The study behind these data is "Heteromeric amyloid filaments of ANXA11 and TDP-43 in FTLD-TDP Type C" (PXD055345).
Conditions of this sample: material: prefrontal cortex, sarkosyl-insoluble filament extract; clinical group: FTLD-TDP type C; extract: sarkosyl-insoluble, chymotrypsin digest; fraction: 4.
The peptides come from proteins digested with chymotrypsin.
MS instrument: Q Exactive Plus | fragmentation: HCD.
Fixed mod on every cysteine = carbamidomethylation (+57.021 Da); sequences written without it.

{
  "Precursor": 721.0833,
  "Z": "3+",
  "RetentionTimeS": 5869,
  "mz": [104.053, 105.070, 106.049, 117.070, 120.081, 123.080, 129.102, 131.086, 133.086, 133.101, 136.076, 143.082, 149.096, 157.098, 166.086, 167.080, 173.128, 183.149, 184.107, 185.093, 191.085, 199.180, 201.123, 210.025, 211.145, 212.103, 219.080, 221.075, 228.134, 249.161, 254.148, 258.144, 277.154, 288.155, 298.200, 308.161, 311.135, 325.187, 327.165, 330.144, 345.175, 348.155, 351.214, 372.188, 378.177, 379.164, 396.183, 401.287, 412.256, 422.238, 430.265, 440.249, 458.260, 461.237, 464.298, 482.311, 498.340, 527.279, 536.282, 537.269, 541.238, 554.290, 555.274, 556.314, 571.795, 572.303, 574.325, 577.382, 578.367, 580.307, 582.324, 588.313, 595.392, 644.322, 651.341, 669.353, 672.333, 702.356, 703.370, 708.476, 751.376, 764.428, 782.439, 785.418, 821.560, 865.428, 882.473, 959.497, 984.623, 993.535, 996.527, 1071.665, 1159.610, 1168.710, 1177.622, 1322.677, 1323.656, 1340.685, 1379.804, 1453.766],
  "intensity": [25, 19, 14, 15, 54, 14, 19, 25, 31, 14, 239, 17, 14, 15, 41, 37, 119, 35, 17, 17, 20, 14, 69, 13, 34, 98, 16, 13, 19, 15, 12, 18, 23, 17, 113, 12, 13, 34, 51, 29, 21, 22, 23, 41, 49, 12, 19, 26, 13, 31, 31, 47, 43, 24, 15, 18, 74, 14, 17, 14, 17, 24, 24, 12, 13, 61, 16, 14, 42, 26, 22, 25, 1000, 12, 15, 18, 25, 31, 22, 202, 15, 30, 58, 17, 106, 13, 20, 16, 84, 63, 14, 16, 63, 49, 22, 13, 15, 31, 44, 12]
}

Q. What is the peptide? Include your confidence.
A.
- SISGLNPLPNPSYLLPPRIL - 99%

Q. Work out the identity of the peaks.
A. imm. Y 136.076, int. PS-CO 157.098, int. PS-H2O 167.080, a2+ 173.128, int. PL-CO 183.149, int. NP-CO 184.107, int. PS 185.093, b2+ 201.123, int. PL 211.145, int. NP 212.103, int. LN 228.134, int. YL-CO 249.161, int. ISG 258.144, int. YL 277.154, b3+ 288.155, y5++ 298.200, int. LNP 325.187, b4-H2O+ 327.165, int. PSY-H2O 330.144, b4+ 345.175, int. PSY 348.155, int. PPR 351.214, int. SGLN 372.188, y3+ 401.287, int. NPLP 422.238, a5+ 430.265, b5-H2O+ 440.249, b5+ 458.260, int. PSYL 461.237, int. LPPR 464.298, y4+ 498.340, b6-H2O+ 554.290, b6-NH3+ 555.274, b6+ 572.303, int. PSYLL 574.325, y5-NH3+ 578.367, y5+ 595.392, b7-H2O+ 651.341, b7+ 669.353, int. PNPSYL 672.333, y6+ 708.476, b8-H2O+ 764.428, b8+ 782.439, y7+ 821.560, y8+ 984.623, b10+ 993.535, b12-H2O+ 1159.610, y10+ 1168.710, b12+ 1177.622, b13-H2O+ 1322.677, b13-NH3+ 1323.656, b13+ 1340.685, y12+ 1379.804, b14+ 1453.766

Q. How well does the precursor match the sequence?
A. Since the calculated m/z is 721.0842, the error works out to -1.2 ppm.

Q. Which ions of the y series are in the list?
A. y3, y4, y5, y6, y7, y8, y10 and y12.